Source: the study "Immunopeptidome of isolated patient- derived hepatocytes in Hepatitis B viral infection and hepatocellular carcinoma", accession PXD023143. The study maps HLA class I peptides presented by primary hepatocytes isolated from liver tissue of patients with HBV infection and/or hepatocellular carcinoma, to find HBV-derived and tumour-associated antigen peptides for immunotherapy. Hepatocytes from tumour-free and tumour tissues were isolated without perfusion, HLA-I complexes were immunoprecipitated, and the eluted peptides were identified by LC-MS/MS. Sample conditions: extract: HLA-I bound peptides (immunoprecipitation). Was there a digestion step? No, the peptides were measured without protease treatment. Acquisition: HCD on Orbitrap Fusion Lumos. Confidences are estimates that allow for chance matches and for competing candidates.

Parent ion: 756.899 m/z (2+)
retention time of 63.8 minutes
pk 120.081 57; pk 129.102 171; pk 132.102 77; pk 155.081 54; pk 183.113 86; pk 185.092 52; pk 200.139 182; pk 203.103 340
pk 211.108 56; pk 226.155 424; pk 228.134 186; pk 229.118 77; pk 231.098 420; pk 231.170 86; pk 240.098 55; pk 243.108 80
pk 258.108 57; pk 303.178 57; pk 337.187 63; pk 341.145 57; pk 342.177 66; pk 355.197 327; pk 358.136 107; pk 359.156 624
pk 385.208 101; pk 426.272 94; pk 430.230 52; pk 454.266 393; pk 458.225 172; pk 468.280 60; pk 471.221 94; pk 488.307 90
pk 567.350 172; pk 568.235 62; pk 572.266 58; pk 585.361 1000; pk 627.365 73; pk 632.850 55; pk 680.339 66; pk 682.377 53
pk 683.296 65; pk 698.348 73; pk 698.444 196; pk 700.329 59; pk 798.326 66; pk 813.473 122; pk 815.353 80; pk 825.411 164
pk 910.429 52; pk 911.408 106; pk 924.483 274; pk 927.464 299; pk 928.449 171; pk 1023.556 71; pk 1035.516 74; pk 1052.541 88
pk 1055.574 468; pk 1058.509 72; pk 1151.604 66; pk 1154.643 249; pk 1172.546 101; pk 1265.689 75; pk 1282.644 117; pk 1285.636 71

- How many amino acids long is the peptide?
  It has 13 residues.

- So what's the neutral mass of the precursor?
  1511.783 Da, found by subtracting 1.00728 from the m/z and multiplying the difference by 2.

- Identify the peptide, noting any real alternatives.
  TEQVNQDLPKEVL (very strong)

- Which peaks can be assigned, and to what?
  132.102 = y1 | 200.139 = int(QV-CO) | 203.103 = a2 | 226.155 = int(PK) | 228.134 = int(QV) | 229.118 = int(DL) | 231.098 = b2 | 231.170 = y2 | 240.098 = int(EQ-H2O) | 243.108 = int(NQ) | 258.108 = int(EQ) | 337.187 = int(PKE-H2O) | 341.145 = b3-H2O | 342.177 = int(QVN) | 355.197 = int(PKE) | 358.136 = int(NQD) | 359.156 = b3 | 430.230 = a4 | 454.266 = int(DLPK) | 458.225 = b4 | 468.280 = int(LPKE) | 471.221 = int(EQVN) | 488.307 = y4 | 567.350 = y5-H2O | 572.266 = b5 | 585.361 = y5 | 632.850 = y11-H2O²⁺ | 683.296 = b6-NH3 | 698.444 = y6 | 700.329 = b6 | 798.326 = b7-NH3 | 813.473 = y7 | 815.353 = b7 | 910.429 = b8-H2O | 911.408 = b8-NH3 | 1055.574 = y9 | 1154.643 = y10

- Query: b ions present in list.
  b2, b3, b4, b5, b6 and b7.

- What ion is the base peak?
  m/z 585.361 represents y5, namely the last 5 residues (PKEVL), charge 1+.

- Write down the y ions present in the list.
  y1, y2, y4, y5, y6, y7, y9 and y10.